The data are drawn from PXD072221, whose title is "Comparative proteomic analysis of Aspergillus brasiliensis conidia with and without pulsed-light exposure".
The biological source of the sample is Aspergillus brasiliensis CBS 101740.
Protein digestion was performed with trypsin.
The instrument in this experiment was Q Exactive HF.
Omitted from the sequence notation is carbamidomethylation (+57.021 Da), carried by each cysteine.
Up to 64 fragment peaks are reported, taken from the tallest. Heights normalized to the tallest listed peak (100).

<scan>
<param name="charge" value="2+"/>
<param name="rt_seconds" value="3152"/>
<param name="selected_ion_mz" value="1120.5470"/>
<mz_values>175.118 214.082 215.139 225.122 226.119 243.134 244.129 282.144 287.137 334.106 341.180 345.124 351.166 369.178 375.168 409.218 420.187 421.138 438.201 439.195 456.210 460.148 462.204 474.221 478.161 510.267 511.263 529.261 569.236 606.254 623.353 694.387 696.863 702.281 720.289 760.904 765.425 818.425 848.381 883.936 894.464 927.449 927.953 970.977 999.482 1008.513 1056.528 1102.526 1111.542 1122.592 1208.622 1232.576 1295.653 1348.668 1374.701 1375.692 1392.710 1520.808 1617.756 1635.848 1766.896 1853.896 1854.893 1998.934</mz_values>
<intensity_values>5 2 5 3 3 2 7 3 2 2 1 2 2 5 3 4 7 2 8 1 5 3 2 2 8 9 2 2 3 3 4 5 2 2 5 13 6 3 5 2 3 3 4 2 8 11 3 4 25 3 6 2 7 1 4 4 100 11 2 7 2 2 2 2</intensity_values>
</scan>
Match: EIGSSMDKPSSINEAAITSFR
Assignment confidence: 99%
Other possibilities: none in contention
Modified residues: none
Chemical formula: C94H154N26O35S
Theoretical neutral mass: 2239.0791 Da
Explained intensity: 84%
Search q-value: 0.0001
Source protein: Phosphatidylserine decarboxylase (ASPBRDRAFT_49221, A0A1L9U396)
Location: 115-135
Species: Aspergillus brasiliensis
Neutral mass: 2239.079 Da
Order not shown by the fragments: E1-I2, S11-I12, S19-F20
Annotated peaks:
y1: 175.12
a2: 215.14
b2-H2O: 225.12
b2: 243.13
internal DK: 244.13
b3-H2O: 282.14
internal SMD: 334.11
internal DKP: 341.18
b4-H2O: 369.18
internal MDK: 375.17
y3: 409.22
internal SSMD: 421.14
b5-H2O: 456.21
internal SMDK: 462.20
b5: 474.22
y4: 510.27
y5: 623.35
y6: 694.39
y13²⁺: 696.86
b7-H2O: 702.28
b7: 720.29
y14²⁺: 760.90
y7: 765.43
y15²⁺: 818.43
b8: 848.38
y16²⁺: 883.94
y8: 894.46
y17²⁺: 927.45
y17²⁺ 13C: 927.95
y18²⁺: 970.98
y19²⁺: 999.48
y9: 1008.51
precursor-H2O²⁺: 1111.54
y11: 1208.62
b12: 1232.58
y12: 1295.65
y13-H2O: 1374.70
y13-NH3: 1375.69
y13: 1392.71
y14: 1520.81
b16: 1617.76
y15: 1635.85
y16: 1766.90
y17: 1853.90
y17 13C: 1854.89